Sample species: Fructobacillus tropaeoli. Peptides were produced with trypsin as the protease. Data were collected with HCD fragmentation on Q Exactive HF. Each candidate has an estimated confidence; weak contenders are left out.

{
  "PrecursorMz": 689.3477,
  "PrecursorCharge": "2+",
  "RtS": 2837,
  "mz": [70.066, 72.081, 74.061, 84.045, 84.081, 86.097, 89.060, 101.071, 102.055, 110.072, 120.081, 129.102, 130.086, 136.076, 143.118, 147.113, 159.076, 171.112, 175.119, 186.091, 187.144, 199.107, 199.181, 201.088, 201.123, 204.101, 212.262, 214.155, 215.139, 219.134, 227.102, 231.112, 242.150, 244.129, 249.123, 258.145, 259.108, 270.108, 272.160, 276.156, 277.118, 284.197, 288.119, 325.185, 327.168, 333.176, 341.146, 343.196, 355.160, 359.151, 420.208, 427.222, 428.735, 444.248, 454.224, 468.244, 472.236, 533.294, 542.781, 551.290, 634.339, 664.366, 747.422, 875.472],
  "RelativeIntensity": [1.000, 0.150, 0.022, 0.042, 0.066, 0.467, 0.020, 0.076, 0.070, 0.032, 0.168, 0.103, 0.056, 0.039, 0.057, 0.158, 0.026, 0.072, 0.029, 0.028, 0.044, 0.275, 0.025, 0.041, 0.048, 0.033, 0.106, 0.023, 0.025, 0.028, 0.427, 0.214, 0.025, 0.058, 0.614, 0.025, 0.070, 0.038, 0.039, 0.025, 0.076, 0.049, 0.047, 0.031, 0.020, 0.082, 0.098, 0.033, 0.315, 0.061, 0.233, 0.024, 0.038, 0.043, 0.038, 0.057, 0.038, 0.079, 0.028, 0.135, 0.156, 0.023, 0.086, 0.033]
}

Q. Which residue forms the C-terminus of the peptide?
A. Lysine [K].

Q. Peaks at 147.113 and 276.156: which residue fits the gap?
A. The observed gap, 129.043, agrees with the residue mass of glutamate (E), 129.043.

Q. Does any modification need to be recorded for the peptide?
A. None to report.

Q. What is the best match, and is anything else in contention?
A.
* EFPEQLTISGEK, 99%

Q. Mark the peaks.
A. immonium P at 70.066, immonium T at 74.061, immonium E-H2O at 84.045, immonium K-NH3 at 84.081, immonium L/I at 86.097, immonium Q at 101.071, a(1) at 102.055, immonium F at 120.081, y(1)-H2O at 129.102, y(1)-NH3 at 130.086, y(1) at 147.113, internal LT-CO at 187.144, internal PE-CO at 199.107, internal IS at 201.123, internal QL-CO at 214.155, internal LT at 215.139, internal PE at 227.102, internal QL at 242.150, a(2) at 249.123, y(2)-H2O at 258.145, b(2)-H2O at 259.108, y(2) at 276.156, b(2) at 277.118, internal QLT-H2O at 325.185, y(3) at 333.176, internal QLT at 343.196, internal PEQ at 355.160, y(4) at 420.208, internal PEQL at 468.244, internal EQLT at 472.236, y(5) at 533.294, y(10)-NH3^2 at 542.781, y(10)^2 at 551.290, y(6) at 634.339, y(7) at 747.422

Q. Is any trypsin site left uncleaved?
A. None present.

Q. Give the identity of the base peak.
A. The peak at m/z 70.066 is assigned to immonium P, which represents the immonium ion of proline.